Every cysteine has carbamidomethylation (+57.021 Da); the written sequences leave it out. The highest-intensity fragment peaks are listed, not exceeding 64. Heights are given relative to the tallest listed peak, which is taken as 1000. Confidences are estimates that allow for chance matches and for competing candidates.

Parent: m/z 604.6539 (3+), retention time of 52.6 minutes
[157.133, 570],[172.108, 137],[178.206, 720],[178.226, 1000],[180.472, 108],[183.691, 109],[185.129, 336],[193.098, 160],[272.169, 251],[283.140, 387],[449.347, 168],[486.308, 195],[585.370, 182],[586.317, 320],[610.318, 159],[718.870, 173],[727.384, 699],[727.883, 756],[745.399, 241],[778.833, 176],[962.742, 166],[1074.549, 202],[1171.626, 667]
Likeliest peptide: ALSSPGQPSK[+114.0429]CVTIPR
Reliability: 90%
Modified residues: a diglycine remnant of ubiquitin on K10 | Precursor error: +2.2 ppm | Cleavages seen: 7 of 15 | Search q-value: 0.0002 | Protein match: Mothers against decapentaplegic homolog 5 (SMAD5, Q99717) | Neutral mass: 1810.940 Da | Order taken from the database: A1-L2, P5-Q7, P8-K10, T13-I14, P15-R16
Peak identities:
ion	m/z
y2	272.169
y4	486.308
y5	585.370
y6	745.399
y9	1171.626
y9++	586.317
y12++	727.384
b2	185.129
y12-NH3++	718.870
a2	157.133
internal PGQ	283.140
y12++ iso1	727.883

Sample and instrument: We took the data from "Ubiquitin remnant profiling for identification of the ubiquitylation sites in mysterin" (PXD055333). The sample was prepared from Homo sapiens. The digest was prepared with trypsin. Instrument and fragmentation method: Orbitrap Fusion Lumos, HCD.